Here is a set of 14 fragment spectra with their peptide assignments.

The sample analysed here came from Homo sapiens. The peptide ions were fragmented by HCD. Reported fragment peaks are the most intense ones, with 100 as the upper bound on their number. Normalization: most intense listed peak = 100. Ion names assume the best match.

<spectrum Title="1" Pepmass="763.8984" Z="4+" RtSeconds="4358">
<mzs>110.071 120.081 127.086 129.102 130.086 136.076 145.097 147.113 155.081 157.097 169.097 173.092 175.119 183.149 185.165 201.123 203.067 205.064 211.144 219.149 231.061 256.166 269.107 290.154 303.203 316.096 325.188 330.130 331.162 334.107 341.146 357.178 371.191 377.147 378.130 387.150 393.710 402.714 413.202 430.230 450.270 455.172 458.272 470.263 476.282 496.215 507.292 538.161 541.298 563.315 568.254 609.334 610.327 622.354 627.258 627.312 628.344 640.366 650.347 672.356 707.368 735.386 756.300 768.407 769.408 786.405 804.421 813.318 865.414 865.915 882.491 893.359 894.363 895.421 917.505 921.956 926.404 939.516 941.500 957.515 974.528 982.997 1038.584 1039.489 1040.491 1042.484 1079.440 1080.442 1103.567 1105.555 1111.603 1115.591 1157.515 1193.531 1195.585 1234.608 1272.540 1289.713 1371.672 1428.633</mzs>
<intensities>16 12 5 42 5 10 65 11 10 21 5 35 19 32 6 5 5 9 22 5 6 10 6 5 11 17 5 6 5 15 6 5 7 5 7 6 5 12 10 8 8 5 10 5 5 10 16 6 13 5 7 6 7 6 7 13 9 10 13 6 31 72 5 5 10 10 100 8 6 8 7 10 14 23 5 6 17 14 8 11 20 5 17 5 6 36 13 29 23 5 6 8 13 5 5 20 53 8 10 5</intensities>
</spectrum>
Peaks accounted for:
  175.119 y1 +R
  476.282 y4 +TSI
  563.315 y5 +S
  650.347 y6 +S
  707.368 y7 +G
  804.421 y8 +P
  402.714 y8(2+)
  917.505 y9 +L
  974.528 y10 +G
  1103.567 y11 +E
  1234.608 y12 +M
  1371.672 y13 +H
  865.414 y17(2+)
  921.956 y18(2+) +I
  173.092 b2 +TA
  470.263 b5 +PLS
  941.500 b9
  1111.603 b11 +LG
  458.272 y4-18
  786.405 y8-18
  393.710 y8-18(2+)
  155.081 b2-18
  145.097 a2
  325.188 internal-GLPG
  331.162 internal-SDK
  413.202 internal-PLSD
  430.230 internal-SDKV
  455.172 internal-HMEG
  541.298 internal-PLSDK
  640.366 internal-PLSDKV
  110.071 H immonium
  865.915 y17(2+) isotope
Ranked matches: {"TAPLSDKVELGVIGDSVHMEGLPGSSTSIR": "99%"}
Residues the ladder does not order: T1-A2, P3-S5, D6-E9, L10-G11, G14-V17, T27-I29

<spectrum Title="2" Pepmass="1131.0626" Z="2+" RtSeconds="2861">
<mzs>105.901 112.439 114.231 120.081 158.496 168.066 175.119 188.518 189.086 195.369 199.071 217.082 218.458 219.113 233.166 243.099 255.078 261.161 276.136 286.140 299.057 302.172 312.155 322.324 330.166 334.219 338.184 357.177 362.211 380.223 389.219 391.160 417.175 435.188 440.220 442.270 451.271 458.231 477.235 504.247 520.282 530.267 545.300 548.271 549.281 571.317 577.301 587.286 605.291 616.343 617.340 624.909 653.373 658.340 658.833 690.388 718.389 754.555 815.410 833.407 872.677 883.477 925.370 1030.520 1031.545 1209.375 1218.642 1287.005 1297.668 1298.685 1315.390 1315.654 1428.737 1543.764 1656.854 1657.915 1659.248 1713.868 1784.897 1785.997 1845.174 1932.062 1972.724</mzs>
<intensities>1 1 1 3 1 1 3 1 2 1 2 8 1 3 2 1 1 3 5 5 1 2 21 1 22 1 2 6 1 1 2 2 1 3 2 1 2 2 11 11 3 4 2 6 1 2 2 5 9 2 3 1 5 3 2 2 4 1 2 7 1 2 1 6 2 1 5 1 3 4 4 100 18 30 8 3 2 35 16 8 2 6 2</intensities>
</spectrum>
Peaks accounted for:
  175.119 y1 +R
  338.184 y2 +Y
  451.271 y3 +L
  1030.520 y8
  1315.654 y11 +PST
  658.340 y11(2+)
  1428.737 y12 +L
  1543.764 y13 +D
  1656.854 y14 +L
  1713.868 y15 +G
  1784.897 y16 +A
  217.082 b2 +DT
  330.166 b3 +I
  477.235 b4 +F
  548.271 b5 +A
  605.291 b6 +G
  833.407 b8 +LD
  199.071 b2-18
  312.155 b3-18
  530.267 b5-18
  587.286 b6-18
  189.086 a2
  302.172 a3
  577.301 a6
  219.113 internal-FA
  233.166 internal-IF-28
  261.161 internal-IF
  276.136 internal-FAG
  286.140 internal-GLD
  357.177 internal-AGLD
  362.211 internal-TIF
  389.219 internal-IFAG
  120.081 F immonium
Ranked matches: {"DTIFAGLDLPSTFTETTLYR": "99%"}
Residues the ladder does not order: D1-T2, P10-T12, F13-T17

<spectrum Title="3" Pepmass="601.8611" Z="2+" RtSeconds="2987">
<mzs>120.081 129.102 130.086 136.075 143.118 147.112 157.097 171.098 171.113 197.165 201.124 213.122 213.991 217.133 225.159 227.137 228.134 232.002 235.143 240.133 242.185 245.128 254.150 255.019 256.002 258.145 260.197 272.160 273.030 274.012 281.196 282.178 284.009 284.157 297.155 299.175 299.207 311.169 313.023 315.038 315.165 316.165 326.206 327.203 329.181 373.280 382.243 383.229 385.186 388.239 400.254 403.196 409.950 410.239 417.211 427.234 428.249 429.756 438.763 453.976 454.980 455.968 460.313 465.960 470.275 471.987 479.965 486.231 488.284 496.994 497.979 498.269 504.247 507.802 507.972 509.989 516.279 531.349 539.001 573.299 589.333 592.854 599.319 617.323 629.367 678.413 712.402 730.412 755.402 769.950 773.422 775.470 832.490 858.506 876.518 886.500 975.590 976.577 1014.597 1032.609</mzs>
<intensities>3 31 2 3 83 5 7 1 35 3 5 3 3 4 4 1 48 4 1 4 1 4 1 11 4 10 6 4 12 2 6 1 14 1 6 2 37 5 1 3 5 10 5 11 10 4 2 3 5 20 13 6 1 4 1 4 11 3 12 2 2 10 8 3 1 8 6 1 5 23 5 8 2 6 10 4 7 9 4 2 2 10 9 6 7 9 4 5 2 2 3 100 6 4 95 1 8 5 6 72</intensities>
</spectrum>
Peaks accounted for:
  147.112 y1 +K
  260.197 y2 +L
  373.280 y3 +I
  460.313 y4 +S
  531.349 y5 +A
  678.413 y6 +F
  775.470 y7 +P
  388.239 y7(2+)
  876.518 y8 +T
  438.763 y8(2+)
  975.590 y9 +V
  1032.609 y10 +G
  171.113 b2 +GI
  228.134 b3 +G
  327.203 b4 +V
  428.249 b5 +T
  129.102 y1-18
  130.086 y1-17
  242.185 y2-18
  858.506 y8-18
  429.756 y8-18(2+)
  1014.597 y10-18
  507.802 y10-18(2+)
  410.239 b5-18
  143.118 a2
  299.207 a4
  400.254 a5
  592.854 parent-18(2+)
  157.097 internal-GV
  201.124 internal-VT
  217.133 internal-PF-28
  240.133 internal-GVT-18
  245.128 internal-PF
  254.150 internal-ASI-18
  258.145 internal-GVT
  272.160 internal-ASI
  316.165 internal-PFA
  403.196 internal-PFAS
  417.211 internal-TPFA
  516.279 internal-PFASI
  629.367 internal-PFASIL
  120.081 F immonium
Ranked matches: {"GIGVTPFASILK": "99%"}
Residues the ladder does not order: G1-I2

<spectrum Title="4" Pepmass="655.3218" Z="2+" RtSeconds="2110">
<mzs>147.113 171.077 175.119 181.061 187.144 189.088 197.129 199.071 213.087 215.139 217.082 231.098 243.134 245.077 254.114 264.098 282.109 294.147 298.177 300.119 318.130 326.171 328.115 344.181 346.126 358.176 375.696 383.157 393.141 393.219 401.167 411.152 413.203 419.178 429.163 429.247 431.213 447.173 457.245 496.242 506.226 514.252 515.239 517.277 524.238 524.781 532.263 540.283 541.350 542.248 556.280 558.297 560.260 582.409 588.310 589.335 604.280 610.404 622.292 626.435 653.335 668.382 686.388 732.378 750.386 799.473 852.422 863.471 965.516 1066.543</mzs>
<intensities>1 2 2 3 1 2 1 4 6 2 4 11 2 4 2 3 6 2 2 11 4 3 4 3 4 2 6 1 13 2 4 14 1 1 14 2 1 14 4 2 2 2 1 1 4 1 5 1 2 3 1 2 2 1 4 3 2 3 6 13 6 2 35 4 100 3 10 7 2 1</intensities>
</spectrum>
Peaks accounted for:
  147.113 y1 +K
  294.147 y2 +M[+15.9949]
  393.219 y3 +V
  556.280 y4 +Y
  653.335 y5 +P
  750.386 y6 +P
  375.696 y6(2+)
  863.471 y7 +I
  217.082 b2 +ES
  318.130 b3 +T
  447.173 b4 +E
  560.260 b5 +I
  589.335 y5-64
  686.388 y6-64
  799.473 y7-64
  199.071 b2-18
  300.119 b3-18
  429.163 b4-18
  542.248 b5-18
  189.088 a2
  419.178 a4
  532.263 a5
  213.087 internal-TE-18
  215.139 internal-EI-28
  231.098 internal-TE
  243.134 internal-EI
  326.171 internal-TEI-18
  344.181 internal-TEI
  358.176 internal-PPY
  431.213 internal-STEI
  457.245 internal-PPYV
  604.280 internal-PPYVM[+15.9949]
Ranked matches: {"ESTEIPPYVM[+15.9949]K": "99%"}
Residues the ladder does not order: E1-S2

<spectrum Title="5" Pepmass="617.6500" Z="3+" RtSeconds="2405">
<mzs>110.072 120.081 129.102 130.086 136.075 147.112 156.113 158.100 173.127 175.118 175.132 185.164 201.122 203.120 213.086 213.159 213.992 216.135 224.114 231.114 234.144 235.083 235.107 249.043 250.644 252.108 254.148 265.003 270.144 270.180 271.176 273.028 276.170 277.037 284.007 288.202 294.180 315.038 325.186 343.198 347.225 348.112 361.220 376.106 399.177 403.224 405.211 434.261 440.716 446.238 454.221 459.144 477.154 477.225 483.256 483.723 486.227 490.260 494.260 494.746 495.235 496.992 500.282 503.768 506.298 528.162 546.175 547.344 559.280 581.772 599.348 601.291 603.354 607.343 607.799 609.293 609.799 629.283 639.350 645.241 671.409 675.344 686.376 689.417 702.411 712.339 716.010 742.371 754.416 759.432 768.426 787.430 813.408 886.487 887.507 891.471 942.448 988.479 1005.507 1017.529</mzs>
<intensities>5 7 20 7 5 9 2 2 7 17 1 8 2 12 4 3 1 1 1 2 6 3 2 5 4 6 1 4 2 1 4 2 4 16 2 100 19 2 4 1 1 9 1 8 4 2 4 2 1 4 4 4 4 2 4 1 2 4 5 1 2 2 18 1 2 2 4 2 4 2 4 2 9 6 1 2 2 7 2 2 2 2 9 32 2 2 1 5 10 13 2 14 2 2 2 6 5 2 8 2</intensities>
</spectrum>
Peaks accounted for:
  175.118 y1 +R
  288.202 y2 +I
  403.224 y3 +D
  500.282 y4 +P
  250.644 y4(2+)
  599.348 y5 +V
  686.376 y6 +S
  787.430 y7 +T
  886.487 y8 +V
  271.176 y2-17
  483.256 y4-17
  136.075 Y immonium
Ranked matches: {"DGQYKRC[+57.0215]GVTSVPDIR": "90%"}
Residues the ladder does not order: D1-G8

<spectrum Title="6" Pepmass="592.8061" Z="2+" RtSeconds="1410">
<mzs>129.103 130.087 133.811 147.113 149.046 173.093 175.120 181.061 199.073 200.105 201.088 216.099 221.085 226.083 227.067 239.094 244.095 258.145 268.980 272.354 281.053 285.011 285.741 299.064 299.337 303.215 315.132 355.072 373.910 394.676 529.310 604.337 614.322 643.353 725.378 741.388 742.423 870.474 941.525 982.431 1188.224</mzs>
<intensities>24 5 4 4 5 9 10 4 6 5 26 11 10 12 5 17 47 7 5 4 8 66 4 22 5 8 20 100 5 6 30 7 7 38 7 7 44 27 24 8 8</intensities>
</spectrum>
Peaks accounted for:
  147.113 y1 +K
  303.215 y2 +R
  529.310 y4 +PE
  643.353 y5 +N
  742.423 y6 +V
  870.474 y7 +Q
  941.525 y8 +A
  244.095 b2 +NE
  315.132 b3 +A
  129.103 y1-18
  130.087 y1-17
  226.083 b2-18
  227.067 b2-17
  216.099 a2
  173.093 internal-EA-28
  200.105 internal-AQ
  201.088 internal-EA
Ranked matches: {"NEAQVNPERK": "99%"}
Residues the ladder does not order: N1-E2, P7-E8

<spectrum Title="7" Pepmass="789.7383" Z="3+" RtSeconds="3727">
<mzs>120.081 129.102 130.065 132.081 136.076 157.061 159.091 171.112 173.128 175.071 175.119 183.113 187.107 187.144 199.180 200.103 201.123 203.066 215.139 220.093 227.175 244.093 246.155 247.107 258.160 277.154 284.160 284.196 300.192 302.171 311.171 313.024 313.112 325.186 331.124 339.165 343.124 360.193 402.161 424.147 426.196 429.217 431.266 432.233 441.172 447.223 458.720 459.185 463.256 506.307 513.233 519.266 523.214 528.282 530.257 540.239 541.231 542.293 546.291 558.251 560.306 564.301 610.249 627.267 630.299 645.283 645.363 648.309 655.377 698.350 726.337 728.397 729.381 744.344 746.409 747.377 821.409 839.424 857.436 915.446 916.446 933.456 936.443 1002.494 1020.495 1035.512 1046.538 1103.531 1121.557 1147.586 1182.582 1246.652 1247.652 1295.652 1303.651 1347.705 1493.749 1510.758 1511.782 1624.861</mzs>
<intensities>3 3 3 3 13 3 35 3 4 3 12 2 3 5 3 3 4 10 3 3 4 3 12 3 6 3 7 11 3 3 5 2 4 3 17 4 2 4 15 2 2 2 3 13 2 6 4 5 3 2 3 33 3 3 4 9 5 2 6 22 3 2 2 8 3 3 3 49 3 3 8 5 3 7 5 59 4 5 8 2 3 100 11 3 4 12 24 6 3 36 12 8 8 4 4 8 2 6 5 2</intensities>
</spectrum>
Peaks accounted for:
  175.119 y1 +R
  246.155 y2 +A
  432.233 y3 +W
  519.266 y4 +S
  648.309 y5 +E
  747.377 y6 +V
  933.456 y7 +W
  1046.538 y8 +L
  1147.586 y9 +T
  1246.652 y10 +V
  1347.705 y11 +T
  1510.758 y12 +Y
  203.066 b2 +SD
  331.124 b3 +Q
  402.161 b4 +A
  459.185 b5 +G
  558.251 b6 +V
  645.283 b7 +S
  744.344 b8 +V
  857.436 b9 +L
  1020.495 b10 +Y
  630.299 y5-18
  915.446 y7-18
  458.720 y7-17(2+)
  1493.749 y12-17
  313.112 b3-18
  441.172 b5-18
  540.239 b6-18
  627.267 b7-18
  726.337 b8-18
  839.424 b9-18
  1002.494 b10-18
  1103.531 b11-18
  1303.651 b13-18
  175.071 a2
  530.257 a6
  173.128 internal-TV-28
  183.113 internal-TV-18
  187.107 internal-VS
  187.144 internal-TL-28
  200.103 internal-QA
  201.123 internal-TV
  215.139 internal-TL
  244.093 internal-DQ
  277.154 internal-LY
  284.160 internal-TVT-18
  300.192 internal-SVL
  302.171 internal-TVT
  463.256 internal-SVLY
  528.282 internal-LWVE
  136.076 Y immonium
  159.091 W immonium
  916.446 y7-18 isotope
  1247.652 y10 isotope
Ranked matches: {"SDQAGVSVLYTVTLWVESWAR": "99%"}
Residues the ladder does not order: S1-D2

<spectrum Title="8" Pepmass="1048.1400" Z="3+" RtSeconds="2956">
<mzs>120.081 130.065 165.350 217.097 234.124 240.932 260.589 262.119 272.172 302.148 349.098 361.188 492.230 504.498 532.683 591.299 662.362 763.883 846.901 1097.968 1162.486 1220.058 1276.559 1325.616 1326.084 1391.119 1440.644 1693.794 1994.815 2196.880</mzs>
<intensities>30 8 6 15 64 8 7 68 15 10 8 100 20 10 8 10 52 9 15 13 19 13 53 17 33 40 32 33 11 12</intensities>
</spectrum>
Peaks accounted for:
  272.172 y2 +PR
  662.362 y6
  846.901 y15(2+)
  1097.968 y19(2+)
  1162.486 y20(2+) +E
  1325.616 y23(2+) +VNL
  1391.119 y24(2+) +M
  1440.644 y25(2+) +V
  262.119 b2 +NF
  361.188 b3 +V
  492.230 b4 +M
  591.299 b5 +V
  234.124 a2
  120.081 F immonium
Ranked matches: {"NFVMVNLEDEEEPKDEDFSPDGGYIPR picked at isotope +1": "85%"}
Residues the ladder does not order: N1-F2, N6-L7, D9-E12, P13-D21, G22-I25, P26-R27

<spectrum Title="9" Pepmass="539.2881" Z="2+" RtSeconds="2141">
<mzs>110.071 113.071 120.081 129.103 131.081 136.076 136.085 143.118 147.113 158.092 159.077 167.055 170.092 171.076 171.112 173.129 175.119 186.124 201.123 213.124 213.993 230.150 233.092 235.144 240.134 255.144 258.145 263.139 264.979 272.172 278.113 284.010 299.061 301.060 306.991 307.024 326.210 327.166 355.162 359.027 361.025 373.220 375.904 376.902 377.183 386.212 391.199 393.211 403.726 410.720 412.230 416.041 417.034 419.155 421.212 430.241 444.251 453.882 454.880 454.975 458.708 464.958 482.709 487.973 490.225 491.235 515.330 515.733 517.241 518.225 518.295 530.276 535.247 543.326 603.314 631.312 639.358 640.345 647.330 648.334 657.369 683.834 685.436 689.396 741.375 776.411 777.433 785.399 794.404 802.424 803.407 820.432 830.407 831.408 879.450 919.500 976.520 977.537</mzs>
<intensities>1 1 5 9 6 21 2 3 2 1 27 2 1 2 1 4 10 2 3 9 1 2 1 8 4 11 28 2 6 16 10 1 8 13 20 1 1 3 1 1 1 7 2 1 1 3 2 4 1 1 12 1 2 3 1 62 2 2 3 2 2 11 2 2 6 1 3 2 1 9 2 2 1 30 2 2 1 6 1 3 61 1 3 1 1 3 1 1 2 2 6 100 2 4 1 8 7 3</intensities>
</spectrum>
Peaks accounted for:
  175.119 y1 +R
  272.172 y2 +P
  373.220 y3 +T
  430.241 y4 +G
  543.326 y5 +L
  657.369 y6 +N
  820.432 y7 +Y
  410.720 y7(2+)
  919.500 y8 +V
  976.520 y9 +G
  159.077 b2 +TG
  258.145 b3 +V
  421.212 b4 +Y
  535.247 b5 +N
  648.334 b6 +L
  158.092 y1-17
  255.144 y2-17
  412.230 y4-18
  639.358 y6-18
  640.345 y6-17
  802.424 y7-18
  803.407 y7-17
  240.134 b3-18
  517.241 b5-18
  518.225 b5-17
  631.312 b6-17
  131.081 a2
  230.150 a3
  393.211 a4
  143.118 internal-LG-28
  171.112 internal-LG
  235.144 internal-VY-28
  263.139 internal-VY
  278.113 internal-YN
  377.183 internal-VYN
  391.199 internal-YNL
  136.076 Y immonium
Ranked matches: {"TGVYNLGTPR": "99%"}
Residues the ladder does not order: none

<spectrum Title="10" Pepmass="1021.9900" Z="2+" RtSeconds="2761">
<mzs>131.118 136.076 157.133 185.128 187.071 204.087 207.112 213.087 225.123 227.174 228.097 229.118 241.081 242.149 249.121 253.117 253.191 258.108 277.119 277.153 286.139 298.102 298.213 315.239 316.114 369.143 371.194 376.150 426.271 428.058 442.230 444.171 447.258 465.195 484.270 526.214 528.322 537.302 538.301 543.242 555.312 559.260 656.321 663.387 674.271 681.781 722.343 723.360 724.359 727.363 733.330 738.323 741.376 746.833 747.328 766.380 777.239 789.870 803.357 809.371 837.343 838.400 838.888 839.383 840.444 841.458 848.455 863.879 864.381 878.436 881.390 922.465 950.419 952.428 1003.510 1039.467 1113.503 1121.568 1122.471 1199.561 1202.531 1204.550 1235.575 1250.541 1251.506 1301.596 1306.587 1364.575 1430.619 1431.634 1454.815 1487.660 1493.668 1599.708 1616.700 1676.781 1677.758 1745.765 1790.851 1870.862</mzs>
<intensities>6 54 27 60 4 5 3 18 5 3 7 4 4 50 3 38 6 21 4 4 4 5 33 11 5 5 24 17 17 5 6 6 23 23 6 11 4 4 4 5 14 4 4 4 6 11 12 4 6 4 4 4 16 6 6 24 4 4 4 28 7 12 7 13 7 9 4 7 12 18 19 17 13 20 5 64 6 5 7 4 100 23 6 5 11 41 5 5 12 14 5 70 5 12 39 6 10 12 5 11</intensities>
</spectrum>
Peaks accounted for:
  253.117 y2 +YA
  881.390 y7
  952.428 y8 +A
  1039.467 y9 +S
  1202.531 y10 +Y
  1301.596 y11 +V
  1487.660 y13 +GE
  1616.700 y14 +E
  185.128 b2 +AL
  298.213 b3 +L
  426.271 b4 +Q
  555.312 b5 +E
  741.376 b7 +GE
  840.444 b8 +V
  1003.510 b9 +Y
  1676.781 b15
  838.888 b15(2+)
  864.381 y7-17
  863.879 y15-18(2+)
  537.302 b5-18
  723.360 b7-18
  157.133 a2
  187.071 internal-EG
  227.174 internal-LL
  229.118 internal-EV
  242.149 internal-LQ
  258.108 internal-QE
  277.153 internal-LY
  286.139 internal-GEV
  298.102 internal-EGE-18
  316.114 internal-EGE
  371.194 internal-LQE
  444.171 internal-QEGE
  136.076 Y immonium
  538.301 b5-18 isotope
  724.359 b7-18 isotope
  839.383 b15(2+) isotope
Ranked matches: {"ALLQEGEVYSADREDLYA picked at isotope +1": "90%"}
Residues the ladder does not order: A1-L2, G6-E7, D12-D15, Y17-A18

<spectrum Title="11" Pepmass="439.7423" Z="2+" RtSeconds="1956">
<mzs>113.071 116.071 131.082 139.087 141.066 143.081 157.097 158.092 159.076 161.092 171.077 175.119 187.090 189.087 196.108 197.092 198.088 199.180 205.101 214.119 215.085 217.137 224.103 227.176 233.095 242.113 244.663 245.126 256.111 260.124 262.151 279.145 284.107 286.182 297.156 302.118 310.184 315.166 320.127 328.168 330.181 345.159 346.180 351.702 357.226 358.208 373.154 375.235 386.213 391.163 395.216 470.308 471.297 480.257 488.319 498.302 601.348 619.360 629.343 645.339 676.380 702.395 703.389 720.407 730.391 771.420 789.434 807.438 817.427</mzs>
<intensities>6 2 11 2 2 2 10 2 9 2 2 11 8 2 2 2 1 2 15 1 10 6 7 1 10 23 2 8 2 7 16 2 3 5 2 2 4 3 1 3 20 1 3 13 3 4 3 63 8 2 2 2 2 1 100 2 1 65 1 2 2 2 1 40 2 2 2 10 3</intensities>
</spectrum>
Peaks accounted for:
  175.119 y1 +R
  262.151 y2 +S
  375.235 y3 +I
  488.319 y4 +I
  244.663 y4(2+)
  619.360 y5 +M
  310.184 y5(2+)
  720.407 y6 +T
  807.438 y7 +S
  159.076 b2 +AS
  260.124 b3 +T
  391.163 b4 +M
  158.092 y1-17
  245.126 y2-17
  357.226 y3-18
  358.208 y3-17
  470.308 y4-18
  471.297 y4-17
  601.348 y5-18
  702.395 y6-18
  351.702 y6-18(2+)
  789.434 y7-18
  395.216 y7-18(2+)
  141.066 b2-18
  242.113 b3-18
  373.154 b4-18
  131.082 a2
  161.092 internal-ST-28
  171.077 internal-ST-18
  189.087 internal-ST
  199.180 internal-II-28
  205.101 internal-TM-28
  215.085 internal-TM-18
  227.176 internal-II
  233.095 internal-TM
  302.118 internal-STM-18
  320.127 internal-STM
  328.168 internal-TMI-18
  346.180 internal-TMI
Ranked matches: {"ASTMIISR": "99%"}
Residues the ladder does not order: none

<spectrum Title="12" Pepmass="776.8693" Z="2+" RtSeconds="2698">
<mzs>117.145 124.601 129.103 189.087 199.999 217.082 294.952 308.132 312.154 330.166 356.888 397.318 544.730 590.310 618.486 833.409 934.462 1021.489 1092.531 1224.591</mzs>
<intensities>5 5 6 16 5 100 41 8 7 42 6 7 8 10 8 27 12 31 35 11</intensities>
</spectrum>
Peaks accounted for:
  590.310 y5
  833.409 y7 +GW
  934.462 y8 +T
  1021.489 y9 +S
  1092.531 y10 +A
  217.082 b2 +SE
  330.166 b3 +I
  129.103 y1-18
  312.154 b3-18
  189.087 a2
Ranked matches: {"SEIMASTGWNSELK": "99%"}
Residues the ladder does not order: S1-E2, G8-W9, N10-K14

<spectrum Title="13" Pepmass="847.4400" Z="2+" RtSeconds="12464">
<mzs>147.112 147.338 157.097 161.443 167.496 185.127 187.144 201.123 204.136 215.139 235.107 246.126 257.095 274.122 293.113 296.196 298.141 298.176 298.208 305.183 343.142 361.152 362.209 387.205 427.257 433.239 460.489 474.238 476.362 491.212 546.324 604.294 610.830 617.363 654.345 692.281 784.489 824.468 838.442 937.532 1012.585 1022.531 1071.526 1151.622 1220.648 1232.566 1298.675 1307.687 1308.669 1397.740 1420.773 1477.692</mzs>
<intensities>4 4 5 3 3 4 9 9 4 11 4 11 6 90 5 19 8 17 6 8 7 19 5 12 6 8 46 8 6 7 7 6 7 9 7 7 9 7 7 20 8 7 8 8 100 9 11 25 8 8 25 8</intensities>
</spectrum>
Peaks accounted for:
  147.112 y1 +K
  204.136 y2 +G
  305.183 y3 +T
  433.239 y4 +Q
  546.324 y5 +L
  617.363 y6 +A
  1220.648 y11
  610.830 y11(2+)
  1307.687 y12 +S
  654.345 y12(2+)
  1420.773 y13 +L
  274.122 b2 +LC[+57.0215]
  387.205 b3 +L
  474.238 b4 +S
  246.126 a2
  838.442 parent-18(2+)
  185.127 internal-LA
  201.123 internal-LS
  293.113 internal-YE
  298.176 internal-LSP
  343.142 internal-C[+57.0215]LS-18
  361.152 internal-C[+57.0215]LS
  427.257 internal-ELAL
  491.212 internal-PTYE
  604.294 internal-PTYEL
Ranked matches: {"LC[+57.0215]LSPTYELALQTGK": "90%"}
Residues the ladder does not order: L1-C2, P5-L9

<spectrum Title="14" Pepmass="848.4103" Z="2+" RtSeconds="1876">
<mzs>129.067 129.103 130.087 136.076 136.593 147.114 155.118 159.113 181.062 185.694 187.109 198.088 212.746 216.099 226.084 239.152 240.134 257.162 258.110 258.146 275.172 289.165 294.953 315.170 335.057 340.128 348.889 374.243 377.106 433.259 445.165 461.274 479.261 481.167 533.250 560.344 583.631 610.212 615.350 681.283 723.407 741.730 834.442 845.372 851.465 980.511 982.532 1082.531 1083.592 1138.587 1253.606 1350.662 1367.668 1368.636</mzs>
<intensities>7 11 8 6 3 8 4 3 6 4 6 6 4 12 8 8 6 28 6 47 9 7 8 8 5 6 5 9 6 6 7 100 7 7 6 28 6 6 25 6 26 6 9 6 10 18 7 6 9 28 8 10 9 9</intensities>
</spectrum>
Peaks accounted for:
  147.114 y1 +K
  275.172 y2 +Q
  374.243 y3 +V
  461.274 y4 +S
  560.344 y5 +V
  723.407 y6 +Y
  851.465 y7 +Q
  980.511 y8 +E
  1138.587 y10 +GT
  1253.606 y11 +D
  1367.668 y12 +N
  845.372 b8
  129.103 y1-18
  130.087 y1-17
  257.162 y2-18
  258.146 y2-17
  834.442 y7-17
  159.113 internal-VS-28
  187.109 internal-VS
  198.088 internal-SQ-18
  216.099 internal-SQ
  258.110 internal-EQ
  315.170 internal-SVQ
  136.076 Y immonium
Ranked matches: {"LSQNDGTEQYVSVQK": "90%"}
Residues the ladder does not order: L1-Q3, G6-T7